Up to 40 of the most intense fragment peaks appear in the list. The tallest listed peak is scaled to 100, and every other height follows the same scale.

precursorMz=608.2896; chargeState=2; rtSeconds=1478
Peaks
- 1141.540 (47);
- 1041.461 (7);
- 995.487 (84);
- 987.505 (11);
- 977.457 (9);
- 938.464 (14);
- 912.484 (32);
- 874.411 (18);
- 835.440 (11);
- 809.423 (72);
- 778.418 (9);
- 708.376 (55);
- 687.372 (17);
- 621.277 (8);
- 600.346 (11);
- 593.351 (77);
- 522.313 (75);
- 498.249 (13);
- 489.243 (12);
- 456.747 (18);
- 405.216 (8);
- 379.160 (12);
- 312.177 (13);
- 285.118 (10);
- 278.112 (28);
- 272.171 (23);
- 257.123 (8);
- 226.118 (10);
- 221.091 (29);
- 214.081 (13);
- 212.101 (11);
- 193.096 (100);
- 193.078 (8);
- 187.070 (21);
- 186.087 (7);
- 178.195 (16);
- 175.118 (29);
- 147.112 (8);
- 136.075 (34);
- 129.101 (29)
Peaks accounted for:
136.075 Imm-Y
175.118 y1
187.070 GE internal
193.096 a2
221.091 b2
278.112 b3
312.177 y2
405.216 y7^2
489.243 y9-H2O^2
498.249 y9^2
522.313 y4
593.351 y5
708.376 y6
809.423 y7
938.464 y8
995.487 y9
1041.461 b10
Suggested sequence: GYGETDAPIHR (prob. 99%)
Modified residues: none | Precursor error: -2.8 ppm | Bond coverage: 8 of 10 | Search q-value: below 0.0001 | Source protein: Epoxide hydrolase 4 (EPHX4, Q8IUS5) | Protein's organism: Homo sapiens

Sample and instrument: Biological source: Homo sapiens. Conditions of this sample: material: retinal pigment epithelium, organelle-enriched fraction; clinical group: no AMD (Minnesota Grading System stage 1). Digestion was done with trypsin. Note that the instrument was Orbitrap Fusion Lumos.